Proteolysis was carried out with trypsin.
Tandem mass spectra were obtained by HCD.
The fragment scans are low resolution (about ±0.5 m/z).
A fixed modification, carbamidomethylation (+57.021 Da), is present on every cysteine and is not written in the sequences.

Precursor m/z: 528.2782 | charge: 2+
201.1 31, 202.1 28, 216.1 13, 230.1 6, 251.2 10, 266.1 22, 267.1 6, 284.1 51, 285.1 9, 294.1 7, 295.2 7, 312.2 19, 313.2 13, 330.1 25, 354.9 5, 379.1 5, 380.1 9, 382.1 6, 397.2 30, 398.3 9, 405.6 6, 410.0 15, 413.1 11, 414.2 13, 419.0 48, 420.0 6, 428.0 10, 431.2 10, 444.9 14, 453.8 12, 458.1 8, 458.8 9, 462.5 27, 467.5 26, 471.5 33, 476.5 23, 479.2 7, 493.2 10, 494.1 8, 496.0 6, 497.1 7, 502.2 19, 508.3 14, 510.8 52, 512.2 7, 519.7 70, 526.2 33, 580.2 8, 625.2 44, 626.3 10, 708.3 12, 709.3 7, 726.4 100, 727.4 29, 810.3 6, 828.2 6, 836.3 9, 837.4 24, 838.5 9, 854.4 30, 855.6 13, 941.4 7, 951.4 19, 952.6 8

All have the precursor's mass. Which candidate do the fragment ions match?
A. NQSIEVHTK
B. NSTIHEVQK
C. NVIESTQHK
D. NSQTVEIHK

D fits best. Count the b and y ions that match: 4 for A, 5 for B, 3 for C and 13 for D.

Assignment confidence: 99%
Peak labels:
  202.1 b2
  266.1 y2-H2O
  284.1 y2
  330.1 b3
  379.1 y3-H2O
  397.2 y3
  398.3 y3 iso1
  413.1 b4-H2O
  414.2 b4-NH3
  428.0 y7(2+)
  431.2 b4
  471.5 y8(2+)
  502.2 a5
  508.3 y4-H2O
  512.2 b5-H2O
  519.7 parent-H2O(2+)
  526.2 y4
  625.2 y5
  626.3 y5 iso1
  726.4 y6
  727.4 y6 iso1
  837.4 y7-NH3
  838.5 y7-NH3 iso1
  854.4 y7
  855.6 y7 iso1
  941.4 y8